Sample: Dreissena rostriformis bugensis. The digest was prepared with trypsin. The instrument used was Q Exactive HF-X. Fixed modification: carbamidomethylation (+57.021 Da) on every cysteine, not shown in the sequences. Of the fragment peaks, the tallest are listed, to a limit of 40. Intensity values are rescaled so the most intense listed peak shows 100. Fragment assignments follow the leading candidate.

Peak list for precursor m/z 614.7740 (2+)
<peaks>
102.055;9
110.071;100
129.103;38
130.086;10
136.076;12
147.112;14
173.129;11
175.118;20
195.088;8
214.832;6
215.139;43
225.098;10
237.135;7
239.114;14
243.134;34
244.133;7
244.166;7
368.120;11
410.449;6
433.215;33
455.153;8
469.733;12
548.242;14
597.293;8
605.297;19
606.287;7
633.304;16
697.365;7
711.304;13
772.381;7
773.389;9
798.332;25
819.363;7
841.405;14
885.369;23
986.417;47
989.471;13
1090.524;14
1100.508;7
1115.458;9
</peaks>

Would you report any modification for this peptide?
None.

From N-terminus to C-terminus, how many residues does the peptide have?
Its length is 11 residues.

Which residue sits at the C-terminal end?
R, arginine.

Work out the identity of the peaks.
175.118: y1, 433.215: y4, 548.242: y5, 711.304: y6, 798.332: y7, 885.369: y8, 986.417: y9, 1115.458: y10, 243.134: b2, 215.139: a2, 102.055: imm E, 136.076: imm Y

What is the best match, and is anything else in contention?
IETSSYDGSNR
How sure: 99%